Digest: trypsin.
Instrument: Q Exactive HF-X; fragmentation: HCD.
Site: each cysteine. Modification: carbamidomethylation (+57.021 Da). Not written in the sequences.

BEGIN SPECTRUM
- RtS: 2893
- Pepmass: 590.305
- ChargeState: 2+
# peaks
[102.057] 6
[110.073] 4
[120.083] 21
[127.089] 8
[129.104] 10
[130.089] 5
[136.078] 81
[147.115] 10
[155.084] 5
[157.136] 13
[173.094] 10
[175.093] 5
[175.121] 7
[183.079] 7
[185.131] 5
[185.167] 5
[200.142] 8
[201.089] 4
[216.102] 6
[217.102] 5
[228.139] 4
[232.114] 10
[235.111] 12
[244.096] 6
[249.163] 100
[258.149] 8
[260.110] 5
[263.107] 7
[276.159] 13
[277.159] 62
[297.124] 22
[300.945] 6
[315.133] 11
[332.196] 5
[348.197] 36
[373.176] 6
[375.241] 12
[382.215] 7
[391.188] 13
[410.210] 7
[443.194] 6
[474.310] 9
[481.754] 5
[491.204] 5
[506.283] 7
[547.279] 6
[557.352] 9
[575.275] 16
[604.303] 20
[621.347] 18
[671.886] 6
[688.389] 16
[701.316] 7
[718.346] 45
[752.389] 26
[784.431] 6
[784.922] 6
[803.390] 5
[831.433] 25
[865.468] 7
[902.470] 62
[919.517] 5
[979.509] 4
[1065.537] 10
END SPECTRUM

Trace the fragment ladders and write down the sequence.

The precursor, m/z 590.305 with charge state 2+, has neutral mass 1178.595 Da.

Start at 19.018 (water plus a proton) and follow the y series from the C-terminus:
y1 175.121: +156.103 = R
y3 375.241: +200.120 = a gap (could be L/I + S, or T + V, in either order)
y4 474.310: +99.069 = V
y5 621.347: +147.037 = M(+15.99)
y6 752.389: +131.042 = M
y7 865.468: +113.079 = L/I
What is left from the last y ion to MH+: 314.13 = a gap (could be Q + W, in either order)

The b-ion series, read from the N-terminus, with a start of 1.007 (one proton):
b2 201.089: +200.082 = a gap (could be A + E, in either order)
b3 315.133: +114.044 = N

Together the steps give <200.082>NLMM(+15.99)V<200.120>R, with each open stretch written as its mass. L stands for leucine or isoleucine, which have the same mass.

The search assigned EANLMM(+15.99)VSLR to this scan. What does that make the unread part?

EA accounts for the 200.082 gap (calc. 200.080).
SL accounts for the 200.120 gap (calc. 200.116).
Whole peptide: calculated 1178.579 Da, measured 1178.595.

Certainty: high, 98%
Interpreted peaks:
mz,ion
102.06,a1
173.09,a2
175.12,y1
183.08,b2-18
201.09,b2
297.12,b3-18
315.13,b3
375.24,y3
410.21,b4-18
474.31,y4
481.75,y8-17^2
557.35,y5-64
621.35,y5
688.39,y6-64
752.39,y6
865.47,y7
Probably mixed in: FDIDIPSDEK/2 at m/z 589.79, with y1 147.12, b2 263.11, y2 276.16, y3 391.19, y5 575.28, b5 604.30, y7 803.39